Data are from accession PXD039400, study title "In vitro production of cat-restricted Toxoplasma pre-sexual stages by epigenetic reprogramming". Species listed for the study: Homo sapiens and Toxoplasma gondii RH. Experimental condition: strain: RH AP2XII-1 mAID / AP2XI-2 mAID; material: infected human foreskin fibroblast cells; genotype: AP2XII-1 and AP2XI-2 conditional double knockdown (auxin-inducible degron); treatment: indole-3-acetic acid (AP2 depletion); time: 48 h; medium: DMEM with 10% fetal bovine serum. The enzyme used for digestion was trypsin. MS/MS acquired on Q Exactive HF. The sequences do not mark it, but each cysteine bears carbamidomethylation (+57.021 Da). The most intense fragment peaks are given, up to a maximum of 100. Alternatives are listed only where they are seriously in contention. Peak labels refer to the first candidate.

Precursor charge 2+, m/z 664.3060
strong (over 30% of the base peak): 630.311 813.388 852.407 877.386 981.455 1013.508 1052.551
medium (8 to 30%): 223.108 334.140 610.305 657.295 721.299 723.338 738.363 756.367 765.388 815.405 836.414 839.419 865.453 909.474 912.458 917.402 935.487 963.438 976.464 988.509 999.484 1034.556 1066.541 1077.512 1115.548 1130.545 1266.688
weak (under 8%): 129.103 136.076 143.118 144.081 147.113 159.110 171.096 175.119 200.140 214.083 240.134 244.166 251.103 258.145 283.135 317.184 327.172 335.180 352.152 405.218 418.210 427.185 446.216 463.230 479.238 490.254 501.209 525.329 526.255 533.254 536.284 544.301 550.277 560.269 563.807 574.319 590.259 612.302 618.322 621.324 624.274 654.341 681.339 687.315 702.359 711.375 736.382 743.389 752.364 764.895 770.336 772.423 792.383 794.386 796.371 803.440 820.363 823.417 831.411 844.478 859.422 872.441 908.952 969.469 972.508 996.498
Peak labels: {"Imm-Y": 136.076, "y1": 175.119, "a2": 223.108, "b2": 251.103, "b3-H2O": 334.140, "b3": 352.152, "y4-CH4SO": 526.255, "y4": 590.259, "y5-CH4SO": 657.295, "y5": 721.299, "b7": 738.363, "y6-CH4SO": 756.367, "y7-CH4SO": 813.388, "y6": 820.363, "y7": 877.386, "y8-CH4SO": 912.458, "y8": 976.464, "y9-CH4SO": 1013.508, "y9": 1077.512}
Matches:
1) SYTVGVMMM(ox)HR [tentative]
2) SYTVGVMM(ox)MHR [tentative]
Same sequence; the site is what is uncertain.
Organism: Homo sapiens
Precursor neutral mass: 1326.597 Da